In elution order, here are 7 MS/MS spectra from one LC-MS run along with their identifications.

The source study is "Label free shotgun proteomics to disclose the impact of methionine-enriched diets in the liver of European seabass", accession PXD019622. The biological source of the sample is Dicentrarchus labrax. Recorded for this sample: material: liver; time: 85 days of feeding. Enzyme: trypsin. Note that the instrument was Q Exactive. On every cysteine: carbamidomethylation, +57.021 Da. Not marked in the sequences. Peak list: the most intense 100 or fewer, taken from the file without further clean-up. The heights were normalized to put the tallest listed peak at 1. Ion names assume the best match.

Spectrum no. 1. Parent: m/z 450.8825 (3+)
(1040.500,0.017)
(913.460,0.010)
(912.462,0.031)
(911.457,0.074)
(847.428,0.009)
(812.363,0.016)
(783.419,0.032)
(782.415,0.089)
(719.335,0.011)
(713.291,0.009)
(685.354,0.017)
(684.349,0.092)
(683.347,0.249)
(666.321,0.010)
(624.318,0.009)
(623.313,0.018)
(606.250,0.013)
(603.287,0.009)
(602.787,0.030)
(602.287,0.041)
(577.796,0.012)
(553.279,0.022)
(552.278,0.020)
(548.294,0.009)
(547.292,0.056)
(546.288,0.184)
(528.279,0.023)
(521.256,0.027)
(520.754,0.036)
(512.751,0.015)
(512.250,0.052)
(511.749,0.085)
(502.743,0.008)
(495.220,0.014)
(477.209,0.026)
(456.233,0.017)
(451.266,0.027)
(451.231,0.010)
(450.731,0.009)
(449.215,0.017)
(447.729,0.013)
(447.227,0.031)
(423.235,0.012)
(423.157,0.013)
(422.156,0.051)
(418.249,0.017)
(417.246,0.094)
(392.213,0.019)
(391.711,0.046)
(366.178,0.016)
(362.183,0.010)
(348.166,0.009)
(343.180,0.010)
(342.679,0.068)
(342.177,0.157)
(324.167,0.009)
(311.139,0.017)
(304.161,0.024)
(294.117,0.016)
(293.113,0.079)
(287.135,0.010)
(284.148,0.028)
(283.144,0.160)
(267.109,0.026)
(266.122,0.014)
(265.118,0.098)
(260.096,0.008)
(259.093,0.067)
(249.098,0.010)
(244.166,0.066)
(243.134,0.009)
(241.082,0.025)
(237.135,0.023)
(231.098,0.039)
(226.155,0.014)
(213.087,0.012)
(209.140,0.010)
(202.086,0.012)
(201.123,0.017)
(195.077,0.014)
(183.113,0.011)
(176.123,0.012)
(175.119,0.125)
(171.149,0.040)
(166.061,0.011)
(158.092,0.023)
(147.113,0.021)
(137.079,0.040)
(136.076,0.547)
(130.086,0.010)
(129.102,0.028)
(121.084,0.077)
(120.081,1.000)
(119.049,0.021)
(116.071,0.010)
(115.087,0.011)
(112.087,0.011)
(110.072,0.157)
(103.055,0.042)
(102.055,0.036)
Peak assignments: 175.12 -> y1+ +R | 304.16 -> y2+ +E | 417.25 -> y3+ +L | 546.29 -> y4+ +E | 683.35 -> y5+ +H | 342.18 -> y5++ | 782.42 -> y6+ +V | 391.71 -> y6++ | 911.46 -> y7+ +E | 456.23 -> y7++ | 1040.50 -> y8+ +E | 520.75 -> y8++ | 602.29 -> y9++ +Y | 311.14 -> b2+ +FY | 158.09 -> y1-NH3+ | 287.14 -> y2-NH3+ | 528.28 -> y4-H2O+ | 666.32 -> y5-NH3+ | 447.23 -> y7-H2O++ | 511.75 -> y8-H2O++ | 283.14 -> a2+ | 209.14 -> VH-CO internal | 231.10 -> EE-CO internal | 237.14 -> VH internal | 241.08 -> EE-H2O internal | 243.13 -> EL internal | 249.10 -> HE-H2O internal | 259.09 -> EE internal | 265.12 -> YE-CO internal | 267.11 -> HE internal | 293.11 -> YE internal | 348.17 -> EVH-H2O internal | 366.18 -> EVH internal | 422.16 -> YEE internal | 495.22 -> EEVH internal | 102.06 -> imm. E | 110.07 -> imm. H | 112.09 -> imm. R-NH3 | 120.08 -> imm. F | 136.08 -> imm. Y | 121.08 -> imm. F isotope | 137.08 -> imm. Y isotope | 176.12 -> y1+ isotope | 260.10 -> EE internal isotope | 266.12 -> YE-CO internal isotope | 284.15 -> a2+ isotope | 294.12 -> YE internal isotope | 342.68 -> y5++ isotope | 343.18 -> y5++ 2nd isotope | 392.21 -> y6++ isotope | 418.25 -> y3+ isotope | 423.16 -> YEE internal isotope | 447.73 -> y7-H2O++ isotope | 512.25 -> y8-H2O++ isotope | 512.75 -> y8-H2O++ 2nd isotope | 521.26 -> y8++ isotope | 547.29 -> y4+ isotope | 548.29 -> y4+ 2nd isotope | 602.79 -> y9++ isotope | 603.29 -> y9++ 2nd isotope | 684.35 -> y5+ isotope | 685.35 -> y5+ 2nd isotope | 783.42 -> y6+ isotope | 912.46 -> y7+ isotope | 913.46 -> y7+ 2nd isotope
Leading candidate: FYEEVHELER [0.99]
Theoretical neutral mass: 1349.6252 Da
Explained intensity: 88%
Backbone bonds with an ion: 9 of 9
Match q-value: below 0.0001
Residues the ladder does not order: none

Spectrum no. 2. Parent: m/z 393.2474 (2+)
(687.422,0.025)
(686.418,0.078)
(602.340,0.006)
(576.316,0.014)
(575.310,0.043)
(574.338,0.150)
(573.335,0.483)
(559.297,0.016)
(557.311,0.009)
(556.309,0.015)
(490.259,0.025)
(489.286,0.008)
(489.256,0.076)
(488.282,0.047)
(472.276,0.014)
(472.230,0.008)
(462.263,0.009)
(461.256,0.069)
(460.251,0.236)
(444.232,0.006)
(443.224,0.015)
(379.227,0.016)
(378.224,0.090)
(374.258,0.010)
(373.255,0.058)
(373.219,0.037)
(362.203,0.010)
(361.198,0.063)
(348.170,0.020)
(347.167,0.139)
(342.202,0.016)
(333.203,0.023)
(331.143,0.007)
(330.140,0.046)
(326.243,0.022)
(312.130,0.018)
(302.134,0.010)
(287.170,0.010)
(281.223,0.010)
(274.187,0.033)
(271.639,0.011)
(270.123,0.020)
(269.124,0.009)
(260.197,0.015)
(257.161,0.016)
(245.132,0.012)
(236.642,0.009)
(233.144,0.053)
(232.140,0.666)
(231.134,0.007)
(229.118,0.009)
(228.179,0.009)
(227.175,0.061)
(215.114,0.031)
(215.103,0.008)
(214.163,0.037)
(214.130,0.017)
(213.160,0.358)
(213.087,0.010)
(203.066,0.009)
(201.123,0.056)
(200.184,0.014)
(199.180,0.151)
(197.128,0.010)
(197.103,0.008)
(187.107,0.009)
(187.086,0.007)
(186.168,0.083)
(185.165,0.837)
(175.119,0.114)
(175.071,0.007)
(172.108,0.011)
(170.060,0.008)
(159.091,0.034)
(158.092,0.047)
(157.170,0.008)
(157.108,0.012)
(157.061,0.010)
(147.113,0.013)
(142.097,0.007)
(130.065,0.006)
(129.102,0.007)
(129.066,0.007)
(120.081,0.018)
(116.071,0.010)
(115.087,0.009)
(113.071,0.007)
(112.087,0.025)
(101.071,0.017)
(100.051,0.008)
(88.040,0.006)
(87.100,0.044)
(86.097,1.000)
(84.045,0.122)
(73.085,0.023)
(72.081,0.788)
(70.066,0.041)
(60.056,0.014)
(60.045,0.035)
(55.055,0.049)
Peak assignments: 175.12 -> y1+ +R | 232.14 -> y2+ +G | 347.17 -> y3+ +D | 460.25 -> y4+ +L | 573.34 -> y5+ +L | 287.17 -> y5++ | 686.42 -> y6+ +L | 213.16 -> b2+ +VL | 326.24 -> b3+ +L | 157.11 -> y1-H2O+ | 158.09 -> y1-NH3+ | 214.13 -> y2-H2O+ | 215.11 -> y2-NH3+ | 330.14 -> y3-NH3+ | 443.22 -> y4-NH3+ | 556.31 -> y5-NH3+ | 185.17 -> a2+ | 199.18 -> LL-CO internal | 201.12 -> LD-CO internal | 227.18 -> LL internal | 229.12 -> LD internal | 342.20 -> LLD internal | 72.08 -> imm. V | 86.10 -> imm. L/I | 88.04 -> imm. D | 112.09 -> imm. R-NH3 | 73.09 -> imm. V isotope | 87.10 -> imm. L/I isotope | 186.17 -> a2+ isotope | 200.18 -> LL-CO internal isotope | 214.16 -> b2+ isotope | 228.18 -> LL internal isotope | 233.14 -> y2+ isotope | 331.14 -> y3-NH3+ isotope | 348.17 -> y3+ isotope | 461.26 -> y4+ isotope | 462.26 -> y4+ 2nd isotope | 557.31 -> y5-NH3+ isotope | 574.34 -> y5+ isotope | 687.42 -> y6+ isotope
Leading candidate: VLLLDGR [0.99]
Theoretical neutral mass: 784.4807 Da
Explained intensity: 82%
Backbone bonds with an ion: 6 of 6
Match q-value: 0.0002
Residues the ladder does not order: none

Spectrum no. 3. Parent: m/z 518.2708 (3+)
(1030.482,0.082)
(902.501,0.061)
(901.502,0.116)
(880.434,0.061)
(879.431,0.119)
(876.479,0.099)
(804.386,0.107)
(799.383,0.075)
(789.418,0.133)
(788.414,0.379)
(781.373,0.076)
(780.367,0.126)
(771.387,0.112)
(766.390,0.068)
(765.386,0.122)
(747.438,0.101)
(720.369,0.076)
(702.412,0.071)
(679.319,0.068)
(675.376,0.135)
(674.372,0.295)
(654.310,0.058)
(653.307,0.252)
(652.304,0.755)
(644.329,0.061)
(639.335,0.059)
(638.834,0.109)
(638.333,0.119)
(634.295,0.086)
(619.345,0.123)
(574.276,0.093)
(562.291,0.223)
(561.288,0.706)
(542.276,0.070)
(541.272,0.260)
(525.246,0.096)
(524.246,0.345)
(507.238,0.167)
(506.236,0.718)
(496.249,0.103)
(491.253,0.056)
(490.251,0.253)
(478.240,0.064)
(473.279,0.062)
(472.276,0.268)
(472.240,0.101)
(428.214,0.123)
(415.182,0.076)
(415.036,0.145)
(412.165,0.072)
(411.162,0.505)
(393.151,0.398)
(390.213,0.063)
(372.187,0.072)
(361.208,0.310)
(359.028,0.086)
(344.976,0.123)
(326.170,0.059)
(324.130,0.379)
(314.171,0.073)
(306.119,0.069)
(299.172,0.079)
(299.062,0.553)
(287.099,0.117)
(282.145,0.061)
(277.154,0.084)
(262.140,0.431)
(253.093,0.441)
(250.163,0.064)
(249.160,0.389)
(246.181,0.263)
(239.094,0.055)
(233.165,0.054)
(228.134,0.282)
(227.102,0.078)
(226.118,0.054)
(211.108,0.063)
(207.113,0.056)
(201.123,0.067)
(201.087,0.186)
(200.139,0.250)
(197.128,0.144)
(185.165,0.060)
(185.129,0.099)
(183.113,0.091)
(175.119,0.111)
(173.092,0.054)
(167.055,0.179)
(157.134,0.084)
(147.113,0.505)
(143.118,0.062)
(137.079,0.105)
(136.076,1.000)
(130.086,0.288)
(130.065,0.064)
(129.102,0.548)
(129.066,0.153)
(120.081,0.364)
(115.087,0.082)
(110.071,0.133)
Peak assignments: 147.11 -> y1+ +K | 262.14 -> y2+ +D | 361.21 -> y3+ +V | 490.25 -> y4+ +E | 561.29 -> y5+ +A | 674.37 -> y6+ +I | 788.41 -> y7+ +N | 901.50 -> y8+ +I | 253.09 -> b2+ +DH | 324.13 -> b3+ +A | 411.16 -> b4+ +S | 524.25 -> b5+ +I | 652.30 -> b6+ +Q | 765.39 -> b7+ +I | 879.43 -> b8+ +N | 129.10 -> y1-H2O+ | 130.09 -> y1-NH3+ | 472.24 -> y4-H2O+ | 771.39 -> y7-NH3+ | 306.12 -> b3-H2O+ | 393.15 -> b4-H2O+ | 506.24 -> b5-H2O+ | 634.30 -> b6-H2O+ | 496.25 -> a5+ | 157.13 -> IA-CO internal | 173.09 -> AE-CO internal | 183.11 -> SI-H2O internal | 185.13 -> IA internal | 200.14 -> IN-CO internal | 201.09 -> AE internal | 201.12 -> SI internal | 228.13 -> IN internal | 299.17 -> NIA internal | 314.17 -> IAE internal | 415.18 -> AEVD internal | 428.21 -> NIAE internal | 110.07 -> imm. H | 412.17 -> b4+ isotope | 491.25 -> y4+ isotope | 507.24 -> b5-H2O+ isotope | 525.25 -> b5+ isotope | 562.29 -> y5+ isotope | 653.31 -> b6+ isotope | 654.31 -> b6+ 2nd isotope | 675.38 -> y6+ isotope | 766.39 -> b7+ isotope | 789.42 -> y7+ isotope | 880.43 -> b8+ isotope | 902.50 -> y8+ isotope
Leading candidate: DHASIQINIAEVDK [0.99]
Theoretical neutral mass: 1551.7893 Da
Explained intensity: 61%
Backbone bonds with an ion: 12 of 13
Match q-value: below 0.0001
Protein's organism: Dicentrarchus labrax
Residues the ladder does not order: D1-H2

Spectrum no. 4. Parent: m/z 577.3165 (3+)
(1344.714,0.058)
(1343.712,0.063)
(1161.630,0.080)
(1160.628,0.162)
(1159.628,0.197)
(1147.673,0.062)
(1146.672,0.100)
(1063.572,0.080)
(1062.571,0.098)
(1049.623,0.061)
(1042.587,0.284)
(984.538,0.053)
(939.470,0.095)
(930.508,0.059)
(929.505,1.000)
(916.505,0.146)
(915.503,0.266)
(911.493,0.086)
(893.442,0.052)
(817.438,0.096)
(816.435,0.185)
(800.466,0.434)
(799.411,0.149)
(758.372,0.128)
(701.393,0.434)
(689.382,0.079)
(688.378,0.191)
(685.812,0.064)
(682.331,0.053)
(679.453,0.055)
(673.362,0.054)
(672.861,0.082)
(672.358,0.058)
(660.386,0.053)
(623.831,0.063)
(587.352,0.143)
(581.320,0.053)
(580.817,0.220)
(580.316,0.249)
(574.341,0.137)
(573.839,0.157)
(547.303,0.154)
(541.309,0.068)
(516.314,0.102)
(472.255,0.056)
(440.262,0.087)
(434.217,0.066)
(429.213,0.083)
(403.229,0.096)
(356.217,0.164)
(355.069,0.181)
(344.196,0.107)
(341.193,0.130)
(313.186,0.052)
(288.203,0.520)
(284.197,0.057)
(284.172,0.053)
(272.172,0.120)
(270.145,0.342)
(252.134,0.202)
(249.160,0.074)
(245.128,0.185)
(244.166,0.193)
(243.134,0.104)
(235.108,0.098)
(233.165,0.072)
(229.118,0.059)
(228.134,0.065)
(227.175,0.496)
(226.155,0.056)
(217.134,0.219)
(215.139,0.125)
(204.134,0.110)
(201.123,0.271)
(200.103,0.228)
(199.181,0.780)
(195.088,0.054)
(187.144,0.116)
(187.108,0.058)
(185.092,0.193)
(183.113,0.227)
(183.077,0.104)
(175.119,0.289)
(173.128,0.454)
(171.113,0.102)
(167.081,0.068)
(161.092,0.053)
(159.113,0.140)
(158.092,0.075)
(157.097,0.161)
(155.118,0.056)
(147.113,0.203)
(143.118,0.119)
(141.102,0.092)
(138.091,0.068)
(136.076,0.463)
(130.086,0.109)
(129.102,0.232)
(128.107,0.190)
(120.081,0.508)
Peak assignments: 147.11 -> y1+ +K | 284.17 -> y2+ +H | 341.19 -> y3+ +G | 440.26 -> y4+ +V | 541.31 -> y5+ +T | 688.38 -> y6+ +F | 816.44 -> y7+ +Q | 915.50 -> y8+ +V | 1062.57 -> y9+ +F | 1159.63 -> y10+ +P | 580.32 -> y10++ | 623.83 -> y11++ +S | 1343.71 -> y12+ +P | 672.36 -> y12++ | 201.12 -> b2+ +VT | 129.10 -> y1-H2O+ | 130.09 -> y1-NH3+ | 799.41 -> y7-NH3+ | 183.11 -> b2-H2O+ | 270.15 -> b3-H2O+ | 173.13 -> a2+ | 344.20 -> PFV internal | 429.21 -> PSPF internal | 472.26 -> PFVQ internal | 120.08 -> imm. F | 580.82 -> y10++ isotope | 581.32 -> y10++ 2nd isotope | 672.86 -> y12++ isotope | 673.36 -> y12++ 2nd isotope | 689.38 -> y6+ isotope | 817.44 -> y7+ isotope | 916.51 -> y8+ isotope | 1063.57 -> y9+ isotope | 1160.63 -> y10+ isotope | 1161.63 -> y10+ 2nd isotope | 1344.71 -> y12+ isotope
Leading candidate: VTSVPSPFVQFTVGHK [0.99]
Theoretical neutral mass: 1728.9199 Da
Explained intensity: 35%
Backbone bonds with an ion: 13 of 15
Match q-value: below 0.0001
Protein's organism: Dicentrarchus labrax
Residues the ladder does not order: V1-T2, S3-V4

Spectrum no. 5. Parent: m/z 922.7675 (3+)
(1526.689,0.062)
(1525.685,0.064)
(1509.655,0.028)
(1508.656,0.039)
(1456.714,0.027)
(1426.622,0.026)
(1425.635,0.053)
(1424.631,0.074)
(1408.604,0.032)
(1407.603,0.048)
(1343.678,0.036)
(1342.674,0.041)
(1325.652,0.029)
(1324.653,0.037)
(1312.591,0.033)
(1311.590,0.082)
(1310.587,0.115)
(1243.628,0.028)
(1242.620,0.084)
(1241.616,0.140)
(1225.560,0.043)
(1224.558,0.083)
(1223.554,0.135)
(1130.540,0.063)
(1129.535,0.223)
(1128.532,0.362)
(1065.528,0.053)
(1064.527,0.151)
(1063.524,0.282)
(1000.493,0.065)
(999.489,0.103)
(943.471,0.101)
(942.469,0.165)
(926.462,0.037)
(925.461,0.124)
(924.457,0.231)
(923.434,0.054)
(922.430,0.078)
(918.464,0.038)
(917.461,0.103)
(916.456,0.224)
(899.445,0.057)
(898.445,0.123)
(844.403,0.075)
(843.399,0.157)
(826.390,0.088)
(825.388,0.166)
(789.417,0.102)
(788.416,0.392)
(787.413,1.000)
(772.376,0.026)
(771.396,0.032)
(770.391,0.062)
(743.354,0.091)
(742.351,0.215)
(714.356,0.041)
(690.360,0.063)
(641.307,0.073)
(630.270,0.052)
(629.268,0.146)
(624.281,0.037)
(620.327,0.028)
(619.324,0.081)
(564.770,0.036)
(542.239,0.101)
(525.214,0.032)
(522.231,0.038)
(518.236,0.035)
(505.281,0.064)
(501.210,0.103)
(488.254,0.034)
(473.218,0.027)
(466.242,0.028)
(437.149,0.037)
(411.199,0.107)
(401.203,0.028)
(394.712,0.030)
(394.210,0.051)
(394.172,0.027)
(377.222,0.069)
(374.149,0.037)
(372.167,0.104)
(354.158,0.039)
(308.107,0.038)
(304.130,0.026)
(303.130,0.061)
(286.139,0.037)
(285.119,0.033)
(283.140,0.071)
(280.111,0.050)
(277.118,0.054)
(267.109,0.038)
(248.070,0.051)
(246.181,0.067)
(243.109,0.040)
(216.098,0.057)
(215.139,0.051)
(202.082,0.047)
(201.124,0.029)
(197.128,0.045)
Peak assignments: 246.18 -> y2+ +VK | 377.22 -> y3+ +M | 505.28 -> y4+ +Q | 619.32 -> y5+ +N | 690.36 -> y6+ +A | 787.41 -> y7+ +P | 394.21 -> y7++ | 916.46 -> y8+ +E | 1063.52 -> y9+ +F | 1223.55 -> y10+ +C | 1310.59 -> y11+ +S | 1424.63 -> y12+ +N | 1525.69 -> y13+ +T | 372.17 -> b3+ +AYH | 501.21 -> b4+ +E | 629.27 -> b5+ +Q | 742.35 -> b6+ +L | 843.40 -> b7+ +T | 942.47 -> b8+ +V | 999.49 -> b9+ +G | 1128.53 -> b10+ +E | 564.77 -> b10++ | 1241.62 -> b11+ +I | 1342.67 -> b12+ +T | 1456.71 -> b13+ +N | 772.38 -> b14++ +S | 488.25 -> y4-NH3+ | 770.39 -> y7-NH3+ | 898.45 -> y8-H2O+ | 1407.60 -> y12-NH3+ | 1508.66 -> y13-NH3+ | 354.16 -> b3-H2O+ | 825.39 -> b7-H2O+ | 924.46 -> b8-H2O+ | 1324.65 -> b12-H2O+ | 473.22 -> a4+ | 714.36 -> a6+ | 197.13 -> LT-H2O internal | 201.12 -> TV internal | 202.08 -> NS internal | 215.14 -> LT internal | 216.10 -> TN internal | 243.11 -> NQ internal | 248.07 -> SC internal | 267.11 -> HE internal | 277.12 -> FE internal | 280.11 -> CF-CO internal | 283.14 -> PAN internal | 285.12 -> TNS-H2O internal | 286.14 -> VGE internal | 303.13 -> TNS internal | 308.11 -> CF internal | 374.15 -> NQM internal | 401.20 -> GEIT internal | 411.20 -> PANQ internal | 437.15 -> CFE internal | 542.24 -> PANQM internal | 641.31 -> PANQMV internal | 394.71 -> y7++ isotope | 620.33 -> y5+ isotope | 630.27 -> b5+ isotope | 743.35 -> b6+ isotope | 771.40 -> y7-NH3+ isotope | 788.42 -> y7+ isotope | 789.42 -> y7+ 2nd isotope | 826.39 -> b7-H2O+ isotope | 844.40 -> b7+ isotope | 899.45 -> y8-H2O+ isotope | 917.46 -> y8+ isotope | 918.46 -> y8+ 2nd isotope | 925.46 -> b8-H2O+ isotope | 926.46 -> b8-H2O+ 2nd isotope | 943.47 -> b8+ isotope | 1000.49 -> b9+ isotope | 1064.53 -> y9+ isotope | 1065.53 -> y9+ 2nd isotope | 1129.54 -> b10+ isotope | 1130.54 -> b10+ 2nd isotope | 1224.56 -> y10+ isotope | 1225.56 -> y10+ 2nd isotope | 1242.62 -> b11+ isotope | 1243.63 -> b11+ 2nd isotope | 1311.59 -> y11+ isotope | 1312.59 -> y11+ 2nd isotope | 1325.65 -> b12-H2O+ isotope | 1343.68 -> b12+ isotope | 1408.60 -> y12-NH3+ isotope | 1425.64 -> y12+ isotope | 1509.66 -> y13-NH3+ isotope | 1526.69 -> y13+ isotope
Leading candidate: AYHEQLTVGEITNSCFEPANQMVK [0.99]
Theoretical neutral mass: 2765.2789 Da
Explained intensity: 96%
Backbone bonds with an ion: 20 of 23
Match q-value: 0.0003
Protein's organism: Dicentrarchus labrax
Residues the ladder does not order: A1-H3, V23-K24

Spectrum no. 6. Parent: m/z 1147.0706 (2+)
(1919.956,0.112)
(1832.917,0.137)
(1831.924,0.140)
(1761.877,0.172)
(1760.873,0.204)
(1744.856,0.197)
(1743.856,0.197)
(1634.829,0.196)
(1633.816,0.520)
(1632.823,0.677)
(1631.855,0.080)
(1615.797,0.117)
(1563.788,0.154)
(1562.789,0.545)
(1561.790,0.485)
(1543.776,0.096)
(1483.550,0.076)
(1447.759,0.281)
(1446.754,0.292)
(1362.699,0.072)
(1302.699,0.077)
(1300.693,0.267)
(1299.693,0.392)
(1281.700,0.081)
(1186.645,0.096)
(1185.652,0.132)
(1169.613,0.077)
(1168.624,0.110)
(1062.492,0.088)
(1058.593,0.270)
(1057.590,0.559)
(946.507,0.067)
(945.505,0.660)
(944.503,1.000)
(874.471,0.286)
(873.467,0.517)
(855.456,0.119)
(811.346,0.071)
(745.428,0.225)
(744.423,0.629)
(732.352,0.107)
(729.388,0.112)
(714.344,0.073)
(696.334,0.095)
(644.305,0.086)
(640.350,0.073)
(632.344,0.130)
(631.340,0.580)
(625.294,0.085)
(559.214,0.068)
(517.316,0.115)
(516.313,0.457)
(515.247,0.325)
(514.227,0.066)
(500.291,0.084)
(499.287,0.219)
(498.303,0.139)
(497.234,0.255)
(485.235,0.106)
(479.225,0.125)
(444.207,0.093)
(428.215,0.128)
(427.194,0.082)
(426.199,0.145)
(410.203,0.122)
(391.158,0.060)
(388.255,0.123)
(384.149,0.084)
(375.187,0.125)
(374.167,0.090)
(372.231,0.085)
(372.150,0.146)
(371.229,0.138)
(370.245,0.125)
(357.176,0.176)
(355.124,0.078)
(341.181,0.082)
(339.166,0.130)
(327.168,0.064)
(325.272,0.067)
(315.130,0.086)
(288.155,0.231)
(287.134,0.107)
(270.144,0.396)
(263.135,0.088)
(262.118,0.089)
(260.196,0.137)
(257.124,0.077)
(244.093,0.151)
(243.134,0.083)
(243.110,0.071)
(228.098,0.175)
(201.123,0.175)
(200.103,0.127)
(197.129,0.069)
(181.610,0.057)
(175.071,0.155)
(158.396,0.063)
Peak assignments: 260.20 -> y2+ +IK | 388.26 -> y3+ +Q | 516.31 -> y4+ +Q | 631.34 -> y5+ +D | 744.42 -> y6+ +L | 873.47 -> y7+ +E | 944.50 -> y8+ +A | 1057.59 -> y9+ +L | 1185.65 -> y10+ +Q | 1299.69 -> y11+ +N | 1446.75 -> y12+ +F | 1561.79 -> y13+ +D | 1632.82 -> y14+ +A | 1760.87 -> y15+ +Q | 1831.92 -> y16+ +A | 175.07 -> b2+ +SS | 288.16 -> b3+ +L | 375.19 -> b4+ +S | 732.35 -> b8+ | 370.25 -> y3-H2O+ | 371.23 -> y3-NH3+ | 498.30 -> y4-H2O+ | 499.29 -> y4-NH3+ | 855.46 -> y7-H2O+ | 1168.62 -> y10-NH3+ | 1543.78 -> y13-H2O+ | 1615.80 -> y14-NH3+ | 1743.86 -> y15-NH3+ | 270.14 -> b3-H2O+ | 357.18 -> b4-H2O+ | 444.21 -> b5-H2O+ | 515.25 -> b6-H2O+ | 714.34 -> b8-H2O+ | 200.10 -> AQ internal | 201.12 -> SL internal | 243.11 -> NQ internal | 243.13 -> EL internal | 244.09 -> DQ internal | 257.12 -> QQ internal | 262.12 -> FN internal | 287.13 -> SAQ internal | 315.13 -> QAD internal | 372.15 -> DQQ internal | 374.17 -> SSAQ internal | 485.24 -> LDQQ internal | 500.29 -> y4-NH3+ isotope | 517.32 -> y4+ isotope | 632.34 -> y5+ isotope | 745.43 -> y6+ isotope | 874.47 -> y7+ isotope | 945.51 -> y8+ isotope | 946.51 -> y8+ 2nd isotope | 1058.59 -> y9+ isotope | 1300.69 -> y11+ isotope | 1447.76 -> y12+ isotope | 1562.79 -> y13+ isotope | 1563.79 -> y13+ 2nd isotope | 1633.82 -> y14+ isotope | 1634.83 -> y14+ 2nd isotope | 1744.86 -> y15-NH3+ isotope | 1761.88 -> y15+ isotope | 1832.92 -> y16+ isotope
Leading candidate: SSLSSAQADFNQLAELDQQIK [0.99]
Theoretical neutral mass: 2292.1234 Da
Explained intensity: 82%
Backbone bonds with an ion: 18 of 20
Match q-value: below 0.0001
Protein's organism: Dicentrarchus labrax
Residues the ladder does not order: I20-K21

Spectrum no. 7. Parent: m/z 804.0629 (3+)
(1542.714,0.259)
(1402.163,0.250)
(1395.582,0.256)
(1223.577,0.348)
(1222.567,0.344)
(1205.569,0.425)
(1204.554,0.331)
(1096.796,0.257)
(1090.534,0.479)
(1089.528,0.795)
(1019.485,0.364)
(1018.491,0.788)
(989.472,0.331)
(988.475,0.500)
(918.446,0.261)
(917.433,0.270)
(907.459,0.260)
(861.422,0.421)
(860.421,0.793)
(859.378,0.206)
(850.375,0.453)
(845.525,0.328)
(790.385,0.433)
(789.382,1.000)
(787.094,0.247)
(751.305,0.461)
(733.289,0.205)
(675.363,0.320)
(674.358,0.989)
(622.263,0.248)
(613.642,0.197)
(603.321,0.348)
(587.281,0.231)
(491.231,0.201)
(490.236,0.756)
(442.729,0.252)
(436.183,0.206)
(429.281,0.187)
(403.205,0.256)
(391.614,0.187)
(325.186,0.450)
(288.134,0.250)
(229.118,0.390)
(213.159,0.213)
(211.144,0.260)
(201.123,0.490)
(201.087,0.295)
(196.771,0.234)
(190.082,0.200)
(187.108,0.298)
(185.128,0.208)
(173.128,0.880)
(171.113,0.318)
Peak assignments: 403.21 -> y3+ +NNR | 490.24 -> y4+ +S | 603.32 -> y5+ +L | 674.36 -> y6+ +A | 789.38 -> y7+ +D | 860.42 -> y8+ +A | 1018.49 -> y10+ +SA | 1089.53 -> y11+ +A | 917.43 -> b8+ | 988.48 -> b9+ +A | 1222.57 -> b11+ +FS | 1204.55 -> b11-H2O+ | 171.11 -> VA internal | 173.13 -> SL-CO internal | 185.13 -> LA internal | 187.11 -> SV internal | 201.09 -> AE internal | 201.12 -> SL internal | 675.36 -> y6+ isotope | 790.39 -> y7+ isotope | 861.42 -> y8+ isotope | 989.47 -> b9+ isotope | 1019.49 -> y10+ isotope | 1090.53 -> y11+ isotope | 1223.58 -> b11+ isotope
Leading candidate: KSWDSLAEAFSVASAADALSNNR [0.99]
Theoretical neutral mass: 2409.1561 Da
Explained intensity: 62%
Backbone bonds with an ion: 11 of 22
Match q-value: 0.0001
Protein's organism: Dicentrarchus labrax
Residues the ladder does not order: K1-E8, F10-S11, S14-A15, N21-R23